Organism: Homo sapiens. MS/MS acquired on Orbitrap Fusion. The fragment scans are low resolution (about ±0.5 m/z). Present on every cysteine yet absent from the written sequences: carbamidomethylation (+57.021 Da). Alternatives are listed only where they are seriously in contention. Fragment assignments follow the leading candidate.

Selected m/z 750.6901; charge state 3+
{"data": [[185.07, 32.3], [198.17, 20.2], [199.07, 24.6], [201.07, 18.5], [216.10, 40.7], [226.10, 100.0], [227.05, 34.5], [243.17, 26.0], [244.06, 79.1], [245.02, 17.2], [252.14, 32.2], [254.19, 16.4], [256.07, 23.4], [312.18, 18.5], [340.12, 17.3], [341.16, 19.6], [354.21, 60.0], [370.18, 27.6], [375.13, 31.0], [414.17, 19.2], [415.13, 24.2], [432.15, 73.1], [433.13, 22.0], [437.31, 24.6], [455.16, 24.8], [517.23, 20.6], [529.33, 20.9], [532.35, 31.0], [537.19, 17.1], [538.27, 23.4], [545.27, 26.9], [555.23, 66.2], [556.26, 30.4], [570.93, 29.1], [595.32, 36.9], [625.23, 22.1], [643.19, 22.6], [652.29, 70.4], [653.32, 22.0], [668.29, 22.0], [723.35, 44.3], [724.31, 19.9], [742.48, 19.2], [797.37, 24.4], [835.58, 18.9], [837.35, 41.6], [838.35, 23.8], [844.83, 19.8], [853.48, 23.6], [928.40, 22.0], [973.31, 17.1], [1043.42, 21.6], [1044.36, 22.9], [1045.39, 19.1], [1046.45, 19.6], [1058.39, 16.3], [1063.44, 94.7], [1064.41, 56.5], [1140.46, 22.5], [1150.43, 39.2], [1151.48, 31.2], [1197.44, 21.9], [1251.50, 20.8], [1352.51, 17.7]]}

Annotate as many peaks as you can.
256.07 = y2 +TK(+8.01) | 370.18 = y3 +N | 595.32 = y5 +PQ | 652.29 = y6 +G | 723.35 = y7 +A | 837.35 = y8 +N | 1063.44 = y10 +PE | 532.35 = y10 2+ | 1150.43 = y11 +S | 1251.50 = y12 +T | 1352.51 = y13 +T | 853.48 = y16 2+ +PQQ | 244.06 = b2 +NE | 375.13 = b3 +M | 432.15 = b4 +G | 545.27 = b5 +I | 1046.45 = y10-NH3 | 414.17 = b4-H2O | 415.13 = b4-NH3 | 625.23 = b6-NH3 | 216.10 = a2 | 517.23 = a5 | 433.13 = b4 isotope | 653.32 = y6 isotope | 724.31 = y7 isotope | 838.35 = y8 isotope | 1064.41 = y10 isotope | 1151.48 = y11 isotope

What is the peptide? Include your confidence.
* NEMGIPQQTTSPENAGPQNTK(+8.01) - confident

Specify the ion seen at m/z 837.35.
That's y8 at m/z 837.35, in other words the last 8 residues (NAGPQNTK), charge 1+.

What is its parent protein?
Disks large-associated protein 5 (DLGAP5, Q15398), residues 652 to 672.

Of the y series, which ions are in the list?
y2, y3, y5, y6, y7, y8, y10, y11, y12, y13 and y16.

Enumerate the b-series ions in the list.
b2, b3, b4 and b5.